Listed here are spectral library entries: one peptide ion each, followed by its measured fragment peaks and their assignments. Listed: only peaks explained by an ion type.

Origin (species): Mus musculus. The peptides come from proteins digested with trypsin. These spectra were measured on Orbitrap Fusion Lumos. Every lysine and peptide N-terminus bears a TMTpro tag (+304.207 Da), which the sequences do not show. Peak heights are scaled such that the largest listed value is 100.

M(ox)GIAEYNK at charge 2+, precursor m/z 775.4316
305.21 100 tag ion
445.27 30 b2-CH4SO
451.32 73 y1
452.25 25 b1
558.36 39 b3-CH4SO
565.36 49 y2
594.36 16 a3
622.36 15 b3
629.39 33 b4-CH4SO
693.39 19 b4
728.42 58 y3
758.44 68 b5-CH4SO
822.43 16 b5
857.47 27 y4
921.50 28 b6-CH4SO
928.50 43 y5
1035.54 27 b7-CH4SO
1098.61 29 y7
Conf.: 99%

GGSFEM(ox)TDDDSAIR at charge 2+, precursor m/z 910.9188
175.12 31 y1
271.18 9 y2-NH3
274.10 3 internal DSA
288.20 5 y2
305.21 6 tag ion
359.24 7 y3
362.23 7 b1
419.26 4 b2
429.24 3 y4-NH3
446.27 100 y4
478.29 8 a3
506.29 10 b3
543.28 3 y5-H2O
561.30 47 y5
625.36 16 a4
653.36 15 b4
658.31 4 y6-H2O
676.32 43 y6
754.40 10 a5
782.40 17 b5
791.35 18 y7
865.44 6 b6-CH4SO
875.37 4 y8-NH3
892.40 7 y8
929.43 4 b6
975.43 14 y9-CH4SO
1081.51 9 b8-CH4SO
1145.50 3 b8
1196.54 9 b9-CH4SO
1251.55 5 y11-CH4SO
1311.56 9 b10-CH4SO
1375.57 4 b10
1395.60 5 y13-CH4SO
1469.63 4 b12-CH4SO
Conf.: 99%

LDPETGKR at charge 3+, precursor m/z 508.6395
112.09 1 Imm-R-NH3
158.09 1 y1-NH3
175.12 8 y1
199.11 1 internal PE-CO
227.10 2 internal PE
305.21 3 tag ion
374.74 2 y4-NH3++
390.30 2 a1
418.30 7 b1
487.29 1 y6-H2O++
533.33 64 b2
630.38 1 b3
647.42 2 y3-NH3
731.43 1 a4
748.46 3 y4-NH3
759.42 5 b4
765.49 15 y4
974.56 4 y6-NH3
991.58 100 y6
1106.61 3 y7
Conf.: 99%

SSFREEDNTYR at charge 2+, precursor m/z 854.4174
112.09 5 Imm-R-NH3
136.08 8 Imm-Y
175.12 53 y1
305.21 6 tag ion
321.16 7 y2-NH3
338.18 10 y2
392.25 5 b1
479.28 4 b2
536.25 10 y4-NH3
553.27 100 y4
578.28 11 b7++
668.30 17 y5
765.42 7 b4-NH3
782.45 5 b4
797.34 10 y6
845.41 40 precursor-H2O++
883.50 5 a5
894.46 7 b5-NH3
908.37 6 y7-H2O
911.48 5 b5
926.38 10 y7
1012.53 8 a6
1023.51 5 b6-NH3
1040.53 8 b6
1138.53 12 b7-NH3
1155.56 68 b7
1342.65 5 a9
1370.64 6 b9
Conf.: 99%

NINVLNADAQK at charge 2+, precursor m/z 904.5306
305.21 62 tag ion
419.26 100 b1
451.32 96 y1
504.34 23 a2
532.34 31 b2
579.38 21 y2
646.38 70 b3
650.42 66 y3
717.46 28 a4
745.45 58 b4
765.44 34 y4
836.48 32 y5
858.53 27 b5
950.52 29 y6
972.58 30 b6
1158.64 37 b8
Conf.: 99%

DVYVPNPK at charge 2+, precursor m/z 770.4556
136.07 1 Imm-Y
212.10 4 internal PN
263.14 2 internal VY
305.21 10 tag ion
420.24 41 b1
451.32 8 y1
491.31 5 a2
519.31 30 b2
530.36 1 y2-H2O
548.37 100 y2
645.39 2 y3-NH3
654.38 14 a3
662.41 7 y3
682.37 80 b3
741.46 2 y4-H2O
753.45 16 a4
759.47 88 y4
781.44 57 b4
858.54 9 y5
878.50 2 b5
964.54 2 a6
992.53 12 b6
1021.59 2 y6
1120.66 2 y7
Conf.: 99%